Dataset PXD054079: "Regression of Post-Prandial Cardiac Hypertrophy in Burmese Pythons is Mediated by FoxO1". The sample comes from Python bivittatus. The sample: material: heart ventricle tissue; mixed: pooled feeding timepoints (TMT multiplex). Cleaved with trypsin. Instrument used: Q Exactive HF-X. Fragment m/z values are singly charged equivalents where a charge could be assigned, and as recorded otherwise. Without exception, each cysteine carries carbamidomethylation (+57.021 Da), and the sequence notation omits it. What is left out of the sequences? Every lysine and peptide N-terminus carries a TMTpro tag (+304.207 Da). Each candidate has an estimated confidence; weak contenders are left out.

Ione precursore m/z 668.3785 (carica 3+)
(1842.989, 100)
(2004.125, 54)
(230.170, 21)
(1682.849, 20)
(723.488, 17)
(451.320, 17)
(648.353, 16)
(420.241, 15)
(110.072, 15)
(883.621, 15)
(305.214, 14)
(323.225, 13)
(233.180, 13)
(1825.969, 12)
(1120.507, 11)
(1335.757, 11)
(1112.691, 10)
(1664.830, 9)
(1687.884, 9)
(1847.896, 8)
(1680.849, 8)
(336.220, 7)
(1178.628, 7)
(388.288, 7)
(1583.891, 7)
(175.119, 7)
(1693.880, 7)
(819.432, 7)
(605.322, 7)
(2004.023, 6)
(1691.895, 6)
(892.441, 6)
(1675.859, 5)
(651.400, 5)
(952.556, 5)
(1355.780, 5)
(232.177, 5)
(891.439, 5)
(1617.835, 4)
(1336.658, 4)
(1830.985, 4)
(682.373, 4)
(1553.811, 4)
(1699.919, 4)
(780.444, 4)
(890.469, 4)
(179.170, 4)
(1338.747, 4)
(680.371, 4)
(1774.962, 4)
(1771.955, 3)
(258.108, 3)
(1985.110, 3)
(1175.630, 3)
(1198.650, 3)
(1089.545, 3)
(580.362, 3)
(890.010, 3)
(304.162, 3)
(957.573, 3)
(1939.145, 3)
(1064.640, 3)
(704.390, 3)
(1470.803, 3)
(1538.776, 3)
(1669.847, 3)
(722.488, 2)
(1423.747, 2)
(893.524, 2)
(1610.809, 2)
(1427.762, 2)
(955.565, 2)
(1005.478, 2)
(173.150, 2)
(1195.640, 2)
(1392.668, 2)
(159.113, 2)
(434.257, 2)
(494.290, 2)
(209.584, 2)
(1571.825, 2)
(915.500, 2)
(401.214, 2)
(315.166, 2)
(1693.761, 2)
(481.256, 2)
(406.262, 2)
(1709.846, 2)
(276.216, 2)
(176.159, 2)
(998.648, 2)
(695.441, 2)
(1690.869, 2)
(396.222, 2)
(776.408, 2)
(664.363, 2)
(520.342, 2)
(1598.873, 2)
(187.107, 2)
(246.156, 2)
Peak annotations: 451.320 y1; 883.621 y2; 998.648 y3; 1112.691 y4; 1355.780 y6; 1470.803 y7; 1583.891 y8; 420.241 b1; 648.353 b3; 776.408 b4; 891.439 b5; 1005.478 b6; 1120.507 b7; 1338.747 y6-NH3; 305.214 tag ion
Peptide candidates:
* DLDQDNDKK (0.99)
Modifications: only the fixed ones
Elemental formula: C67[13C]21H146N16[15N]6O29
Calculated monoisotopic mass: 2002.1153 Da
Cleavages seen: 8 of 8